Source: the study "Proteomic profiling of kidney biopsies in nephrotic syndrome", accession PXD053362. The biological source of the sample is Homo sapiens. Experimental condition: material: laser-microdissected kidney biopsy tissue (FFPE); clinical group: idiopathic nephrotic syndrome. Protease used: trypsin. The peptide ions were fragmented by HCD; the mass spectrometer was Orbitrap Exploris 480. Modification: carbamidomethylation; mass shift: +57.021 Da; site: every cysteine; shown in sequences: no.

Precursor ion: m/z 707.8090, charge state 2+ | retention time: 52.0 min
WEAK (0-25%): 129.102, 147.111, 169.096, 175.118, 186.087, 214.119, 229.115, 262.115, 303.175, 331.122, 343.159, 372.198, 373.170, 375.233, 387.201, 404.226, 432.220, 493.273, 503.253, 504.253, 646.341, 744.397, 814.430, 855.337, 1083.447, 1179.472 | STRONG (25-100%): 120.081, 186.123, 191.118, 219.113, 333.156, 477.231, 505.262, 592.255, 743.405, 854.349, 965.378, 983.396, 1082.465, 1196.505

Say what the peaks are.
147.111 [y1+ +K], 477.231 [y4+ +SQD], 592.255 [y5+ +D], 854.349 [y7+ +FD], 983.396 [y8+ +E], 1082.465 [y9+ +V], 1196.505 [y10+ +N], 219.113 [b2+ +AF], 333.156 [b3+ +N], 432.220 [b4+ +V], 129.102 [y1-H2O+], 373.170 [y3-NH3+], 965.378 [y8-H2O+], 1179.472 [y10-NH3+], 191.118 [a2+], 404.226 [a4+], 186.123 [internal NV-CO], 214.119 [internal NV], 331.122 [internal DSQ], 343.159 [internal NVE], 120.081 [imm. F]

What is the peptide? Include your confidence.
- AFNVEFDDSQDK, very high, 99%

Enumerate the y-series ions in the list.
y1, y4, y5, y7, y8, y9 and y10.